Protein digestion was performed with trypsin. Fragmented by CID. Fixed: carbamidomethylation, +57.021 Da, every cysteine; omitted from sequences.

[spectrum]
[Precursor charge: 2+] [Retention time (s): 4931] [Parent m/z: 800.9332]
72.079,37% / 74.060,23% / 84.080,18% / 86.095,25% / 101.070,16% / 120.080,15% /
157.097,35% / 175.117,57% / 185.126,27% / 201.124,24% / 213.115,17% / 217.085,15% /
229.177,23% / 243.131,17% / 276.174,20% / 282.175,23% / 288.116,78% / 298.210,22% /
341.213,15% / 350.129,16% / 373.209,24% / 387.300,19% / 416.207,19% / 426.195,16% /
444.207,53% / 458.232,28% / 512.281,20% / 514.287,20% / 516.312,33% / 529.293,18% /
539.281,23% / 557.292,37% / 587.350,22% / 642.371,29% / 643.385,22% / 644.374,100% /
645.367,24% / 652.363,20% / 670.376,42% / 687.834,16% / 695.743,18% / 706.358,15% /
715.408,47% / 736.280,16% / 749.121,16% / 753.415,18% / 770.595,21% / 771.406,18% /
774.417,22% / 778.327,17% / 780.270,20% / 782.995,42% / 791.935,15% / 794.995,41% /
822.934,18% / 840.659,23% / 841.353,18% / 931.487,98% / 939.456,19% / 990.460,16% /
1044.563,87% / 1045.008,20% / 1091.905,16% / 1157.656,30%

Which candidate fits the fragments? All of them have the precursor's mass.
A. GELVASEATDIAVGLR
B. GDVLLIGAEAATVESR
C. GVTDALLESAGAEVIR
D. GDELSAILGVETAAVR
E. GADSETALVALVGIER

C, namely GVTDALLESAGAEVIR.

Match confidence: 99%
Peak identities: y1 at 175.117; y4 at 516.312; y5 at 587.350; y6 at 644.374; y7 at 715.408; y9 at 931.487; y10 at 1044.563; y11 at 1157.656; b2 at 157.097; b5 at 444.207; b6 at 557.292; b7 at 670.376; b5-H2O at 426.195; b6-H2O at 539.281; b7-H2O at 652.363; a6 at 529.293; precursor-H2O²⁺ at 791.935; int VT at 201.124; int TDA at 288.116; int ALL at 298.210; Imm-V at 72.079; Imm-T at 74.060; Imm-L/I at 86.095